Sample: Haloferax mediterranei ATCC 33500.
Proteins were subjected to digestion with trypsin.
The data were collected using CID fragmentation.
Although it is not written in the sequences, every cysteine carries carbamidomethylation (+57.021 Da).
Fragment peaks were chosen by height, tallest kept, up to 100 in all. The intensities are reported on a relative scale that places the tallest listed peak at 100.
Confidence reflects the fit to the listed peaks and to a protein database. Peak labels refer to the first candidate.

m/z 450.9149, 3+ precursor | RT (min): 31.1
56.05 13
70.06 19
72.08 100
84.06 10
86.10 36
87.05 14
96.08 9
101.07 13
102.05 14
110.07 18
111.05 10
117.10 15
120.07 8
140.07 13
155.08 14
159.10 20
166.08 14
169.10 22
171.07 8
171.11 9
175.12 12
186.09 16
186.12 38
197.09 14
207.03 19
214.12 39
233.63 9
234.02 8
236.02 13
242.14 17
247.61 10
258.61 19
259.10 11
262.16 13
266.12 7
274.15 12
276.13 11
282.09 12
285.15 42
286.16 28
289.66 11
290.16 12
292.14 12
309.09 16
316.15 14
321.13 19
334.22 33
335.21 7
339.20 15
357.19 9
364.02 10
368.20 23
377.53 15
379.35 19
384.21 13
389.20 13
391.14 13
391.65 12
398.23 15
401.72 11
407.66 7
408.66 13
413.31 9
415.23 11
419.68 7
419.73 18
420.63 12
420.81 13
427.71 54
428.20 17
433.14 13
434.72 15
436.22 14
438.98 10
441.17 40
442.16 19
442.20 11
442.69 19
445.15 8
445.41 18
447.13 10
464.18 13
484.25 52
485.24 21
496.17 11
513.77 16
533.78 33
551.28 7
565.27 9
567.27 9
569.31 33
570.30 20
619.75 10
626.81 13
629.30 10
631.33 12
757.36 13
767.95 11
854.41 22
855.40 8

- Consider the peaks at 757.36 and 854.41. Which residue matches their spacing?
  Delta = 97.05; match: proline (P) (residue mass 97.05).

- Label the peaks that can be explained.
  175.12,y1 +R
629.30,y5
757.36,y7 +GA
854.41,y8 +P
427.71,y8 2+
484.25,y9 2+ +L
533.78,y10 2+ +V
569.31,y11 2+ +A
214.12,b2 +VN
285.15,b3 +A
197.09,b2-NH3
186.12,a2
339.20,internal-LPGA
70.06,immonium P
72.08,immonium V
86.10,immonium L/I
87.05,immonium N
110.07,immonium H

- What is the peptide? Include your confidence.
  VNAVLPGAHETSR
Certainty: 90%